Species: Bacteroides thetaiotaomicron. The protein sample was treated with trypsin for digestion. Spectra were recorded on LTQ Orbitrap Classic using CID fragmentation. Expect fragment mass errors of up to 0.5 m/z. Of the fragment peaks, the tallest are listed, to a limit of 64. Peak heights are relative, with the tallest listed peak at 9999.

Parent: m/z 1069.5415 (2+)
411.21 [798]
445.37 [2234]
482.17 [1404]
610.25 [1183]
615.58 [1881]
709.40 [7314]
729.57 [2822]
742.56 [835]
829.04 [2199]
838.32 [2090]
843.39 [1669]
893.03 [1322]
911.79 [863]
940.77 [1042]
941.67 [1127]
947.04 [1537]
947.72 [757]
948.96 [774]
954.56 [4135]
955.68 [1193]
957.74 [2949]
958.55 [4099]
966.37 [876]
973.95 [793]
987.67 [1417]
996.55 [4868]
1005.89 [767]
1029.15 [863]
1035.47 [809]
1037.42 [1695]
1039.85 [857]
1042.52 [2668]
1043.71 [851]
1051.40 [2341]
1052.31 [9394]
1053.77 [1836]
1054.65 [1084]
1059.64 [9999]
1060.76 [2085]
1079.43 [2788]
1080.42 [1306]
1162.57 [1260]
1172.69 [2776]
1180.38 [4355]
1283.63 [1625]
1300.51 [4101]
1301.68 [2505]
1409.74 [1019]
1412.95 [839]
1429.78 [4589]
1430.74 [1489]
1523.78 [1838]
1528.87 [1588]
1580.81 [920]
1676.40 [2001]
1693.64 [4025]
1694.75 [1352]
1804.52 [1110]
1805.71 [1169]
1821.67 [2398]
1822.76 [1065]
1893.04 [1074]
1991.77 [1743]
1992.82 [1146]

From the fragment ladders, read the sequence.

With a charge of 2+, the precursor at m/z 1069.5415 amounts to 2137.068 Da as a neutral molecule.

y series, C-terminal end first, starting from the mass of water plus a proton (19.018):
y ion 445.37: +426.35 = an unresolved gap
y ion 615.58: +170.21 = tentatively A + V, or G + L/I, order unknown
y ion 729.57: +113.99 = N
y ion 843.39: +113.82 = N
y ion 958.55: +115.16 = D
y ion 1059.64: +101.09 = T
y ion 1172.69: +113.05 = L/I
y ion 1300.51: +127.82 = K/Q
y ion 1429.78: +129.27 = E
y ion 1528.87: +99.09 = V
Whole peptide (MH+) minus the last y ion: 609.21 = an unresolved gap

b series, read from the N-terminus, starting from a proton (1.007):
b ion 411.21: +410.20 = an unresolved gap
b ion 482.17: +70.96 = A
b ion 610.25: +128.08 = K/Q
b ion 709.40: +99.15 = V
b ion 838.32: +128.92 = E
b ion 966.37: +128.05 = K/Q
b ion 1079.43: +113.06 = L/I
b ion 1180.38: +100.95 = T
b ion 1409.74: +229.36 = tentatively D + N, or K/Q + T, order unknown
b ion 1523.78: +114.04 = N
b ion 1580.81: +57.03 = G
b ion 1693.64: +112.83 = L/I
b ion 1821.67: +128.03 = K/Q
b ion 1893.04: +71.37 = A
b ion 1991.77: +98.73 = V
MH+ - H2O - last b ion: 128.30 = K/Q

The steps fix [gap 410.20]A(K/Q)VE(K/Q)LTDNNGL(K/Q)AV(K/Q), where a mass stands for residues that they leave open. L = Leu or Ile.

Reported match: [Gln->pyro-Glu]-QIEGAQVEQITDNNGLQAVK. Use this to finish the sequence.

410.20: [Gln->pyro-Glu]-QIEG, 410.180 by calculation
Calculated mass 2137.065 Da; observed 2137.068 Da.

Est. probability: 99%
Peak identities: b4 at 411.21; y4 at 445.37; b5 at 482.17; b6 at 610.25; y6 at 615.58; b7 at 709.40; y7 at 729.57; y15++ at 829.04; b8 at 838.32; y8 at 843.39; y17++ at 893.03; y9-NH3 at 941.67; y18++ at 957.74; y9 at 958.55; b9 at 966.37; y19-NH3++ at 1005.89; y10-NH3 at 1042.52; y10-NH3 iso1 at 1043.71; y10 at 1059.64; b10 at 1079.43; b10 iso1 at 1080.42; b11-H2O at 1162.57; y11 at 1172.69; b11 at 1180.38; y12-NH3 at 1283.63; y12 at 1300.51; y12 iso1 at 1301.68; b13 at 1409.74; y13 at 1429.78; y13 iso1 at 1430.74; b14 at 1523.78; y14 at 1528.87; b15 at 1580.81; b16 at 1693.64; b16 iso1 at 1694.75; b17 at 1821.67; b17 iso1 at 1822.76; b18 at 1893.04; b19 at 1991.77; b19 iso1 at 1992.82